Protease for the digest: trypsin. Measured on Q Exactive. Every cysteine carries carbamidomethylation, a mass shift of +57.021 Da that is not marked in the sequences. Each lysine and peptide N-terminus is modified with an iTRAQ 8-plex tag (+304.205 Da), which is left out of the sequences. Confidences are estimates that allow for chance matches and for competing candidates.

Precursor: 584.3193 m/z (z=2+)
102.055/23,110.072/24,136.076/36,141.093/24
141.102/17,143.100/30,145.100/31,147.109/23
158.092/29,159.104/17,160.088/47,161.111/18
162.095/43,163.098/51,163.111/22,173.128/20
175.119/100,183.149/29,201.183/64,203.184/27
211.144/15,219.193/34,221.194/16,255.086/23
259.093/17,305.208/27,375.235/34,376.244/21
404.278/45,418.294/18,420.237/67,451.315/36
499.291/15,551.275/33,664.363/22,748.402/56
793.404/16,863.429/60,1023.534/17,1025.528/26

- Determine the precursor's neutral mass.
  Mass (neutral) 1166.624 Da, computed as (m/z − 1.00728) × 2.

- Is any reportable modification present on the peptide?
  No, none to report.

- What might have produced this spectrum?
  DMLESIR, 0.95

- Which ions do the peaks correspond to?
  102.055 (immonium E) | 158.092 (y1-NH3) | 175.119 (y1) | 375.235 (y3) | 420.237 (b1) | 551.275 (b2) | 664.363 (b3) | 748.402 (y6) | 793.404 (b4)

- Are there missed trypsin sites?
  Missed cleavages: none.